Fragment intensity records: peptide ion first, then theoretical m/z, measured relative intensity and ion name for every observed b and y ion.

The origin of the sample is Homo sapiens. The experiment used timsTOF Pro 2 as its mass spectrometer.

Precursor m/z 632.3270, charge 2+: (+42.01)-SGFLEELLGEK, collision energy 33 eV
<pre>
930.514:999 y8
447.224:948 b4
576.266:779 b5
688.388:694 y6
333.177:660 y3
334.140:406 b3
</pre>

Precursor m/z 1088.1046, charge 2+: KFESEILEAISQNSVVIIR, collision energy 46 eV
<pre>
288.203:999 y2
401.287:928 y3
621.288:828 b5
500.355:728 y4
847.456:671 b7
686.456:614 y6
1015.589:614 y9
492.245:471 b4
800.499:442 y7
976.499:400 b8
1441.837:400 y13
1128.674:371 y10
1160.620:357 b10
1554.921:357 y14
1199.711:342 y11
734.372:328 b6
1328.753:157 y12
</pre>

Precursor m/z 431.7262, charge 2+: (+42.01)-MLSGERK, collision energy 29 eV
<pre>
576.310:999 y5
489.278:818 y4
689.394:573 y6
716.340:328 b6
303.214:300 y2
287.142:280 b2
431.196:272 b4
432.257:70 y3
</pre>

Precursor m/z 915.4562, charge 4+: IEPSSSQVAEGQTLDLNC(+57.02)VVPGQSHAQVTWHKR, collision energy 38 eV
<pre>
766.397:999 y13++
1002.503:958 y17++
1059.045:749 y18++
1417.175:677 b27++
815.932:624 y14++
945.481:614 y16++
689.360:572 y11++
1116.558:541 y19++
1314.617:510 b13
865.466:500 y15++
826.468:489 y6
1223.624:395 y21++
1542.728:270 b15
626.352:239 y4
1028.490:239 b10
899.447:229 b9
954.527:219 y7
729.341:125 b7
625.331:114 y10++
727.400:114 y5
828.410:114 b8
1173.100:104 y20++
1465.738:104 y26++
</pre>

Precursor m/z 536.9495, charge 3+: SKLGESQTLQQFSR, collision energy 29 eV
<pre>
665.337:999 y5
537.278:599 y4
386.240:233 b4
778.421:225 y6
409.219:207 y3
416.214:201 b8++
879.468:199 y7
329.218:172 b3
262.151:162 y2
440.238:154 y7++
504.267:151 y8++
831.421:151 b8
612.304:143 y10++
333.172:127 y5++
1072.563:122 b10
515.282:119 b5
730.373:101 b7
472.756:66 b9++
602.314:66 b6
1007.527:29 y8
761.405:26 y13++
944.505:26 b9
</pre>

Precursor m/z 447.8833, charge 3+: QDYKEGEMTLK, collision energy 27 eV
<pre>
492.285:999 y4
678.349:938 y6
468.247:629 y8++
664.294:592 b5
807.392:530 y7
361.245:481 y3
260.197:345 y2
549.779:136 y9++
621.328:136 y5
</pre>

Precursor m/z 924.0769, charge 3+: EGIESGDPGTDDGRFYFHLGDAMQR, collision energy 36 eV
<pre>
993.450:999 y17++
516.230:762 b5
1128.000:737 y20++
927.447:712 y8
688.278:699 b7
677.304:624 y6
573.251:587 b6
300.155:562 b3
429.198:537 b4
1041.976:500 y18++
767.326:350 b15++
856.902:312 y14++
505.255:262 y4
537.761:137 y9++
1058.427:137 b11
1237.578:137 y10
922.392:125 b17++
</pre>

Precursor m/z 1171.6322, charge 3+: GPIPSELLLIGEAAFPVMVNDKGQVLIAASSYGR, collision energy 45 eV
<pre>
1033.629:999 b10
581.293:985 b6
1003.030:985 y19++
789.915:742 y15++
1240.634:699 y24++
1410.260:685 y27++
1623.366:628 y31++
1090.651:542 b11
1147.602:357 y22++
1212.123:328 y23++
1297.176:300 y25++
920.545:171 b9
1076.565:143 y20++
1353.718:143 y26++
1401.777:143 b27++
1574.839:143 y30++
</pre>

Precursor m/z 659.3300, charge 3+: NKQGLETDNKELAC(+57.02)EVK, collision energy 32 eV
<pre>
488.760:999 y8++
718.340:656 y12++
886.427:656 b8
848.418:545 y7
976.513:545 y8
545.782:525 y9++
685.849:474 b12++
246.181:434 y2
541.309:394 b5
371.204:353 b3
719.376:353 y6
1306.631:293 y11
535.254:262 y4
629.307:101 b11++
670.352:101 b6
867.422:101 y15++
</pre>

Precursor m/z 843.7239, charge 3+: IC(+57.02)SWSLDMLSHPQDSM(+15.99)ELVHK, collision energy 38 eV
<pre>
1128.525:999 y19++
948.453:742 y16++
383.240:657 y3
712.335:614 y12++
496.324:442 y4
991.969:400 y17++
1085.009:371 y18++
859.434:357 y7
1199.573:357 y10
1123.500:328 b19++
634.265:314 b5
891.911:228 y15++
274.122:157 b2
1193.533:157 b10
</pre>

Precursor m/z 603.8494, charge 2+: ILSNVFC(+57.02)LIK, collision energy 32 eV
<pre>
373.281:999 y3
680.380:897 y5
314.207:856 b3
227.175:734 b2
980.523:591 y8
779.448:489 y6
893.491:469 y7
1093.607:449 y9
533.312:265 y4
</pre>

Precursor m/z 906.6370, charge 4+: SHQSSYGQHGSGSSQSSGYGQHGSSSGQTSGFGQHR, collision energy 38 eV
<pre>
1118.989:999 y22++
1054.960:529 y21++
535.226:284 b10++
1306.559:93 y27++
353.157:79 b3
1335.604:79 y13
607.253:73 b12++
967.928:66 y19++
</pre>

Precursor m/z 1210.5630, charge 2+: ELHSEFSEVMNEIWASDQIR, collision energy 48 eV
<pre>
830.368:999 b7
596.267:720 b5
1231.607:704 y10
1189.519:655 b10
416.262:639 y3
743.336:590 b6
1545.689:524 b13
380.193:475 b3
689.358:426 y6
531.289:377 y4
875.437:377 y7
618.321:213 y5
959.411:180 b8
1117.564:180 y9
1058.479:164 b9
1461.715:164 y12
</pre>

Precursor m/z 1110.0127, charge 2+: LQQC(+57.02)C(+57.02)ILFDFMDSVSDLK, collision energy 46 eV
<pre>
1303.588:999 y11
763.383:914 y7
1041.492:779 y9
1689.786:728 y14
370.208:593 b3
1529.756:593 y13
648.356:457 y6
561.324:390 y5
260.197:356 y2
530.239:220 b4
1416.672:203 y12
803.354:186 b6
916.438:186 b7
462.256:169 y4
1156.519:169 y10
</pre>